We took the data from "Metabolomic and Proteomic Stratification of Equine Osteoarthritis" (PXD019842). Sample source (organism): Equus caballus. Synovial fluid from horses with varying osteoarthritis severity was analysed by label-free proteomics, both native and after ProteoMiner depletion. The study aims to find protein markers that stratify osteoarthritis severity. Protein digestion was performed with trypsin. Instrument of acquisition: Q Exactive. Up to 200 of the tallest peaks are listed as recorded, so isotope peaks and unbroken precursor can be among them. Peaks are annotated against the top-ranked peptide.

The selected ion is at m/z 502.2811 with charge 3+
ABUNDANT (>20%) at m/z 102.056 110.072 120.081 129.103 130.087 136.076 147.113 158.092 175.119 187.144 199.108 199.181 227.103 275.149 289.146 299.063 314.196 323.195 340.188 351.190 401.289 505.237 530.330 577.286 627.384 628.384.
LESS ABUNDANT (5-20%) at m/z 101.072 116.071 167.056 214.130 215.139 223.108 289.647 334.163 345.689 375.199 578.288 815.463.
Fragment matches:
y1	175.119
y3	401.289
y4	530.330
y5	627.384
y5²⁺	314.196
y7	815.463
b1	214.130
b2	351.190
b4	577.286
b4²⁺	289.146
b5²⁺	345.689
y1-NH3	158.092
b2-NH3	334.163
a2	323.195
int. TP	199.108
int. PE	227.103
int. PEL	340.188
imm E	102.056
imm H	110.072
b4²⁺ 13C	289.647
b4 13C	578.288
y5 13C	628.384
Likeliest peptide: (+57.02)-RHPELSTPELLR
Probability correct: 80%
Other candidates: RH(+57.02)PELSTPELLR (10%)
The fragments leave the site open.
Organism: Equus caballus; Measured neutral mass: 1503.821 Da